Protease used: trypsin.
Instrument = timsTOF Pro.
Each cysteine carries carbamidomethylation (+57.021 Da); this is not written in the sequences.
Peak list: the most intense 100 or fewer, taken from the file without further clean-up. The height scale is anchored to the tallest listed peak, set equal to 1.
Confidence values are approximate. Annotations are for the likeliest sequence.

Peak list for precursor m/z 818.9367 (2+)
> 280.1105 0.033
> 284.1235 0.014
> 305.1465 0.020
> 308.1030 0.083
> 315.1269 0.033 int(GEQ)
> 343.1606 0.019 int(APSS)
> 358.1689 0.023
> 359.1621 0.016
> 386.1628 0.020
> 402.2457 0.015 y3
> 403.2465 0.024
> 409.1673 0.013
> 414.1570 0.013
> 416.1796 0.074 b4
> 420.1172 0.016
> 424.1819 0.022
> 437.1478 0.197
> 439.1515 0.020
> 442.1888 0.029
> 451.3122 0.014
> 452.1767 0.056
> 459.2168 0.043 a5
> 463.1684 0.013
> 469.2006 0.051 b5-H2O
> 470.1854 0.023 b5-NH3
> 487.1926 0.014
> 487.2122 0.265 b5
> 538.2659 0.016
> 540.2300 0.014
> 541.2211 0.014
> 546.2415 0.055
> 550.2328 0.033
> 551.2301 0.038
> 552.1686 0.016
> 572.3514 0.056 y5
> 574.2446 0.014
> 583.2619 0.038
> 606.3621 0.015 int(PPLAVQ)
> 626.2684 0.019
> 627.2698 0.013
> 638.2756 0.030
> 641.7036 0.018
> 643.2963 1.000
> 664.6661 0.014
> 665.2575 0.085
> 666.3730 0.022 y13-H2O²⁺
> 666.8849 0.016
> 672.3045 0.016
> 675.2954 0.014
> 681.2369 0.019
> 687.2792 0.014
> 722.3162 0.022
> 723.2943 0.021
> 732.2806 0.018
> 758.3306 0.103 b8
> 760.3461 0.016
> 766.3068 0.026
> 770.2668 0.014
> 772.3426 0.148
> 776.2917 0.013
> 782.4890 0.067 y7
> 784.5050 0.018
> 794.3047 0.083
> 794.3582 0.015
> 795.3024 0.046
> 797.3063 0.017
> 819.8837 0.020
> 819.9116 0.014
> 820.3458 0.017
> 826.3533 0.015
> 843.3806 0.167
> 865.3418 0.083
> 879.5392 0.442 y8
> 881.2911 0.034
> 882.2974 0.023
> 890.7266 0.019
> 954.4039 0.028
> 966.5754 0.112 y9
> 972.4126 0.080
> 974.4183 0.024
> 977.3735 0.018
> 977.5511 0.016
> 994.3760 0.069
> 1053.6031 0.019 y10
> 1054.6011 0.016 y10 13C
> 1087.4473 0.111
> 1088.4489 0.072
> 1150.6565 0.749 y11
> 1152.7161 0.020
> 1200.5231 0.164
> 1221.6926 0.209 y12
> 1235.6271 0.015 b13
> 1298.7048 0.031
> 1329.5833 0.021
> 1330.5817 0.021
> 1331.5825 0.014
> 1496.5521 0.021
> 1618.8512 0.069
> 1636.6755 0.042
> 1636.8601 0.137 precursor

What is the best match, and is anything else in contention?
TGEQAPSSPPLAVQVR (almost certain, 99%)
Further peaks fit a co-eluting peptide: CFELDEAEPPNCR, 2+, precursor 818.84. Ions: b3 437.1478, y4 546.2415, b4 550.2328, y5 643.2963, b5 665.2575, y6 772.3426, b6 794.3047, y7 843.3806, b7 865.3418, b8 994.3760, y9 1087.4473, y10 1200.5231